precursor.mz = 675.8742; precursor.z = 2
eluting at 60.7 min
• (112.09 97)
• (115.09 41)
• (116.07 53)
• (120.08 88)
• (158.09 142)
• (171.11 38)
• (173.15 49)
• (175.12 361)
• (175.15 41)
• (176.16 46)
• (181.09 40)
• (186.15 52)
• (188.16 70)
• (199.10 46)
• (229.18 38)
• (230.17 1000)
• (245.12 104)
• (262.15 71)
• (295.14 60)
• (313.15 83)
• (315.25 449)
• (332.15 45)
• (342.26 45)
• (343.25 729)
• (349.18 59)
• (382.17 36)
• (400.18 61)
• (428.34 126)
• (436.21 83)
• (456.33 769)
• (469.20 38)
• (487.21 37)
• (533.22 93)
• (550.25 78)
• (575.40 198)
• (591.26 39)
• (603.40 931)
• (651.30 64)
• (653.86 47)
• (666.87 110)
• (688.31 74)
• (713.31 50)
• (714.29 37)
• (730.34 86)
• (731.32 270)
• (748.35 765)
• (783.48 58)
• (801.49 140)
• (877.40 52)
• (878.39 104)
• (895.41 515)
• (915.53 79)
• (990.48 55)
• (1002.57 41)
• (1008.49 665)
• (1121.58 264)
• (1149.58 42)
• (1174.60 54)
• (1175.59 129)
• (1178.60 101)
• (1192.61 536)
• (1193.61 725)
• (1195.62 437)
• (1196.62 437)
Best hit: (tmt)-LLFPTNSSSR
Certainty: confident
Calculated mass: 1349.7506 Da | Mass error: -12.4 ppm | Cleavages seen: 9 of 9 | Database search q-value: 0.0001 | Precursor neutral mass: 1349.734 Da | Order taken from the database: none
Marked peaks: 175.12 is y1 | 262.15 is y2 | 349.18 is y3 | 436.21 is y4 | 550.25 is y5 | 651.30 is y6 | 748.35 is y7 | 895.41 is y8 | 1008.49 is y9 | 343.25 is b1 | 456.33 is b2 | 603.40 is b3 | 801.49 is b5 | 915.53 is b6 | 1002.57 is b7 | 158.09 is y1-NH3 | 245.12 is y2-NH3 | 332.15 is y3-NH3 | 533.22 is y5-NH3 | 730.34 is y7-H2O | 731.32 is y7-NH3 | 877.40 is y8-H2O | 878.39 is y8-NH3 | 990.48 is y9-H2O | 783.48 is b5-H2O | 315.25 is a1 | 428.34 is a2 | 575.40 is a3 | 666.87 is precursor-H2O++ | 171.11 is int PT-CO | 181.09 is int PT-H2O | 199.10 is int PT | 295.14 is int PTN-H2O | 313.15 is int PTN | 400.18 is int PTNS | 487.21 is int PTNSS | 112.09 is immonium R-NH3 | 120.08 is immonium F | 230.17 is cleaved tag

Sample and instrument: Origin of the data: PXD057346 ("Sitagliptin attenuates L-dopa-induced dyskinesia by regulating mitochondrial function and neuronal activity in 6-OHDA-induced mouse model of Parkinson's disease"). Derived from Mus musculus. The sample: run type: fraction series; material: striatum; mixed conditions: vehicle + L-dopa and sitagliptin + L-dopa; fraction: fraction 01. Proteins were subjected to digestion with trypsin. Setup: Orbitrap Exploris 240, HCD.